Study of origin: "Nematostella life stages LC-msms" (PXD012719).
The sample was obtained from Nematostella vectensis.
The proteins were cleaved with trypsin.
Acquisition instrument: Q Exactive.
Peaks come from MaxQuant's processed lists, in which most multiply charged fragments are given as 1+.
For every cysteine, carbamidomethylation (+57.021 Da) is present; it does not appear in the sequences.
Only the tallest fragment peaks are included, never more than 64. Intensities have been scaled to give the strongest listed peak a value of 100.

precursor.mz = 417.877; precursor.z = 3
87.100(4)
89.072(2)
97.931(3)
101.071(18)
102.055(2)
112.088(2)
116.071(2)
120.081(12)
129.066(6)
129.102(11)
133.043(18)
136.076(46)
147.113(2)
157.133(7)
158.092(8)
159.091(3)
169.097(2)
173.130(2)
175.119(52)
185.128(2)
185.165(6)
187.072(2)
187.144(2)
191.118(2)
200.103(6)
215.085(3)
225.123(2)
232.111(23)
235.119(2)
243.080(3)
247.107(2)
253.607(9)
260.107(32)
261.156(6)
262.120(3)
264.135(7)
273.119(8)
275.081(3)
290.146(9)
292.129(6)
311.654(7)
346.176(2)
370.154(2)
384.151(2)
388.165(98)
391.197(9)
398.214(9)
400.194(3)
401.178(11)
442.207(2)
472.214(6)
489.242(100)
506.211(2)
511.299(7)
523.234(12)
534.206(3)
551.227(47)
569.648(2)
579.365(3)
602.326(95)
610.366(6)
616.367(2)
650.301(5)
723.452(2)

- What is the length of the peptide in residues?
  The peptide has 10 residues.

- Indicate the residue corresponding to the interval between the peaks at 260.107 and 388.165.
  The gap is 128.058, which matches glutamine (Q), residue mass 128.059.

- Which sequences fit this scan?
  CVQYVLAQDR
Posterior probability: 99%

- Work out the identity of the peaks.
  y1 (175.119); y2 (290.146); y4 (489.242); y5 (602.326); b2 (260.107); b3 (388.165); b4 (551.227); b5 (650.301); y1-NH3 (158.092); y2-NH3 (273.119); y3-H2O (400.194); y3-NH3 (401.178); y4-NH3 (472.214); b3-H2O (370.154); b4-NH3 (534.206); a1 (133.043); a2 (232.111); a4 (523.234); int(LA-CO) (157.133); int(LA) (185.128); int(AQ) (200.103); int(QY-CO) (264.135); int(QY) (292.129); int(VQY) (391.197); immonium Q (101.071); immonium R-NH3 (112.088); immonium Y (136.076)